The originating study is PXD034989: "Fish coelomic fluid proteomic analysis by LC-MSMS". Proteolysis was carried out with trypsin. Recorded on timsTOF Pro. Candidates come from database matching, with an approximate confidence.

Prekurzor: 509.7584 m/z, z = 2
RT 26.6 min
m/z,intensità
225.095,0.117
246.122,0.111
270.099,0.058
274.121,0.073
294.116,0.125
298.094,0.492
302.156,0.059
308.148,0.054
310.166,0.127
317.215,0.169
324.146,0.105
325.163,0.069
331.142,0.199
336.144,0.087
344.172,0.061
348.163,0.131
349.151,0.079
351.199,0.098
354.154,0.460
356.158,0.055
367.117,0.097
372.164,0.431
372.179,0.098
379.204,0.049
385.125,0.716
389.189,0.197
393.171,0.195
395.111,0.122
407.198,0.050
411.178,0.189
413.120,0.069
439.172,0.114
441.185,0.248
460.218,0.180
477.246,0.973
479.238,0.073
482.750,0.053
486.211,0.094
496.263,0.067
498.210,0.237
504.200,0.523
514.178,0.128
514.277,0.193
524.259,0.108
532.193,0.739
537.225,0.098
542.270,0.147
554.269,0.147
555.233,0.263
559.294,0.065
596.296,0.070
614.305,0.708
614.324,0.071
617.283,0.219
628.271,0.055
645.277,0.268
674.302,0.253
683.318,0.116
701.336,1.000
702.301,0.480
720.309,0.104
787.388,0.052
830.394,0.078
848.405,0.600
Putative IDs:
- GLFSHC(cam)LGK	confident, 99%
Modified residues: carbamidomethylation on C6 | Precursor mass error: -4.3 ppm | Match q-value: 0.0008 | Measured neutral mass: 1017.502 Da | Residues the ladder does not order: G1-L2, L7-K9
Peaks accounted for: y3 317.215, internal C(cam)LG 331.142, internal FSH-H2O 354.154, internal SHC(cam)-H2O 367.117, internal FSH 372.164, internal SHC(cam) 385.125, internal HC(cam)L 411.178, y4-NH3 460.218, y4 477.246, internal SHC(cam)L 498.210, a5 514.277, b5-H2O 524.259, internal FSHC(cam) 532.193, b5 542.270, y5 614.305, a6 674.302, y6 701.336, b6 702.301, y7-H2O 830.394, y7 848.405